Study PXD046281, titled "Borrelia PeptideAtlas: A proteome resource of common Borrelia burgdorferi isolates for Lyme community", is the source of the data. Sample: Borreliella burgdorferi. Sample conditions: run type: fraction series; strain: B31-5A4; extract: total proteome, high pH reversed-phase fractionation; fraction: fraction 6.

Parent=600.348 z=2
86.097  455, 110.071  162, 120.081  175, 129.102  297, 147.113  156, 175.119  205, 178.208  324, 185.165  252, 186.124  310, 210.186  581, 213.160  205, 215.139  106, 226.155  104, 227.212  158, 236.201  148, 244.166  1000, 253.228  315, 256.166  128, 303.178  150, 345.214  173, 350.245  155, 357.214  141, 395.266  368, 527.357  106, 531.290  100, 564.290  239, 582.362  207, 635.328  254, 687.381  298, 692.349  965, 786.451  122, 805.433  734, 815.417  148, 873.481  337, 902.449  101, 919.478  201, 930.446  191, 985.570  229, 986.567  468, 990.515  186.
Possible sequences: no peptide assigned
Observed mass: 1198.681 Da